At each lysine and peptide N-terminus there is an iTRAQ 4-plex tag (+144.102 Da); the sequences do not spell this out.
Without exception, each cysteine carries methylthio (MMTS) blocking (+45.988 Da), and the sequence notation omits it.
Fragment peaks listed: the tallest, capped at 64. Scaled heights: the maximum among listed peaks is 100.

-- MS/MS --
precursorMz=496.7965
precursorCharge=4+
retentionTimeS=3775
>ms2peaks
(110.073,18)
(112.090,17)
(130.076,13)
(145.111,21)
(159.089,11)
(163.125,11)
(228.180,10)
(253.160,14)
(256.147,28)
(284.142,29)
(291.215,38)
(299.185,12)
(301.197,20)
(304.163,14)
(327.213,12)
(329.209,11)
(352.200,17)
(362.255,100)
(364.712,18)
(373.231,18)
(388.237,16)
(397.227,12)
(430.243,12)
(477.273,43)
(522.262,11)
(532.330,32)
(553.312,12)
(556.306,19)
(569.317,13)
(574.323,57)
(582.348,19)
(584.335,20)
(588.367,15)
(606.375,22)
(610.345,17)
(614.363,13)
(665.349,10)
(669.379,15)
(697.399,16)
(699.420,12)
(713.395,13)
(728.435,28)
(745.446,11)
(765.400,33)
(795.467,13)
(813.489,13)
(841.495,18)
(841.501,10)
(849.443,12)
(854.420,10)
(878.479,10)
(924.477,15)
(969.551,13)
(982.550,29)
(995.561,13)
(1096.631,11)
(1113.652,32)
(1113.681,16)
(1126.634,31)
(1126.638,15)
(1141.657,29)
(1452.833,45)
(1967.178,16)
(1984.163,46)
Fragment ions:
* 291.215 = y1+ +K
* 362.255 = y2+ +A
* 477.273 = y3+ +D
* 574.323 = y4+ +P
* 1126.638 = y8+
* 1452.833 = y11+ +GRL
* 532.330 = b2+ +KD
* 745.446 = b4+ +GR
* 373.231 = b4++
* 1141.657 = b7+ +LPW
* 556.306 = y4-H2O+
* 713.395 = y5-NH3+
* 728.435 = b4-NH3+
* 364.712 = b4-NH3++
* 841.501 = b5-NH3+
* 697.399 = b9-NH3++
* 1984.163 = prec+
* 327.213 = GRL internal
* 765.400 = PWLRPD internal
* 159.089 = Imm-W
Proposed peptide: KDGRLPWLRPDAK [almost certain, 99%]
PTMs: only the fixed ones | Chemical formula: C82[13C]9H150N25[15N]3O21 | Monoisotopic mass: 1983.1743 Da | Precursor mass error: -8.8 ppm | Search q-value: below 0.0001 | Measured neutral mass: 1983.157 Da | Order not shown by the fragments: K1-D2, G3-R4, P6-W7, L8-R9

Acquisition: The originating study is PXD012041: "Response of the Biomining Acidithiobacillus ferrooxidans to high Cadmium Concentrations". Species of origin: Acidithiobacillus ferrooxidans ATCC 53993. Enzyme: trypsin. Measured on TripleTOF 5600.